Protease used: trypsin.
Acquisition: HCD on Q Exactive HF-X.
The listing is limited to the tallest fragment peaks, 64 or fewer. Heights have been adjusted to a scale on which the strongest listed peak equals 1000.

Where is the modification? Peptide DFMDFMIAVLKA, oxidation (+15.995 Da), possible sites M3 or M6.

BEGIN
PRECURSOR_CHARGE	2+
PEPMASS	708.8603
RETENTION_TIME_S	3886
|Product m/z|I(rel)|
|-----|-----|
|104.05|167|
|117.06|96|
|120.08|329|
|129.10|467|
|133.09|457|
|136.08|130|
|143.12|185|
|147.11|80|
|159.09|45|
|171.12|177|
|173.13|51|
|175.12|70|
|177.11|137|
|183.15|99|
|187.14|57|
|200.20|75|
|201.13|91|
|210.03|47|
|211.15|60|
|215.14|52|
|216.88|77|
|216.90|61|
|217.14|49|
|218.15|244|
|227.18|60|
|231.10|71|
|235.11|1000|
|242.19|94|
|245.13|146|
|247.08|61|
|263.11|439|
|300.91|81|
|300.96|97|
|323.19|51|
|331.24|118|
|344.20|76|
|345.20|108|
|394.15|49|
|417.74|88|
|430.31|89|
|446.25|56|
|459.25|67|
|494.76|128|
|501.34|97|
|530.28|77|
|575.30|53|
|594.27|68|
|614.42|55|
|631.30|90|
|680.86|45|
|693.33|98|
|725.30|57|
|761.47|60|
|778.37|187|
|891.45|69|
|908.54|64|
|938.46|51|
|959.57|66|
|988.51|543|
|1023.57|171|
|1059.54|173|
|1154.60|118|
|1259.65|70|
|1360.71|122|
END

The answer is M6, corresponding to DFMDFM(ox)IAVLKA. Checked against y_7 at 761.47, y_8 at 908.54 and y_9 at 1023.57: M6 fits, no fit for M3.

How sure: 0.99
Assigned peaks:
- 104.05: imm(M)
- 120.08: imm(F)
- 201.13: y_2-NH3
- 218.15: y_2
- 235.11: a_2
- 263.11: b_2
- 331.24: y_3
- 394.15: b_3
- 430.31: y_4
- 501.34: y_5
- 614.42: y_6
- 761.47: y_7
- 908.54: y_8
- 959.57: y_9-CH4SO
- 1023.57: y_9
- 1154.60: y_10